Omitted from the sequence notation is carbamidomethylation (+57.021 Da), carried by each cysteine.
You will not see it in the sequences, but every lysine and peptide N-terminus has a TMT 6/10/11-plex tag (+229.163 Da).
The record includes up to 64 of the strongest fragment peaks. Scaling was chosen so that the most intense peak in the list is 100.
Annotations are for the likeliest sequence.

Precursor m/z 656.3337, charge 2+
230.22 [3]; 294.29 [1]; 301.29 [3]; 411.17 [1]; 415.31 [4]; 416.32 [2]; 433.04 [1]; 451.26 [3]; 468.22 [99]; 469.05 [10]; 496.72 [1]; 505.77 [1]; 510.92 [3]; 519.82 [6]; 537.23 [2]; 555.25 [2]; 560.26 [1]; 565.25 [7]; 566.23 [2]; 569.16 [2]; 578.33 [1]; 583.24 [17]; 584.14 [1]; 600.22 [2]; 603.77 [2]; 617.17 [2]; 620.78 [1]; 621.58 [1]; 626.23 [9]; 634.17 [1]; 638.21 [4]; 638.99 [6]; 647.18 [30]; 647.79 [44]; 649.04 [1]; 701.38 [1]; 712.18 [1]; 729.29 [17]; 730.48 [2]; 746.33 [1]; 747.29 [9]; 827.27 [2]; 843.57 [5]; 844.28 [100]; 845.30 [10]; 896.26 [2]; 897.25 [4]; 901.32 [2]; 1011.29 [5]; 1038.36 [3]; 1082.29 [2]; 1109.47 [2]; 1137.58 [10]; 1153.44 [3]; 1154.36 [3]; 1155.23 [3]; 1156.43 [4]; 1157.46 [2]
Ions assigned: 468.22 is y(4) | 897.25 is y(8) | 1011.29 is y(9) +N | 301.29 is b(1) +A | 415.31 is b(2) +N | 600.22 is b(4) +GQ | 729.29 is b(5) +E | 844.28 is b(6) +N(+0.98) | 1038.36 is b(8) +GH | 1137.58 is b(9) +V | 451.26 is y(4)-NH3 | 565.25 is y(5)-H2O | 827.27 is b(6)-NH3 | 583.24 is y(5) or b(4)-NH3 | 647.18 is p-H2O²⁺ | 469.05 is y(4) isotope | 730.48 is b(5) isotope | 845.30 is b(6) isotope
Likeliest peptide: ANGQEN(+0.98)GHVR
Confidence in the match: very high, 99%
Modified residues: deamidation on N6
Chemical formula: C50[13C]4H87N18[15N]O19
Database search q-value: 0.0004
Species: Mus musculus
Stretches of unproven order: G3-Q4, G7-H8

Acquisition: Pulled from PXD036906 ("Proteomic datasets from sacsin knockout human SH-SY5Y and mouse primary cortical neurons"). The specimen is from Mus musculus. Proteins were subjected to digestion with trypsin. Method used for fragmentation: CID. Low-resolution MS/MS; allow 0.5 m/z on fragment masses.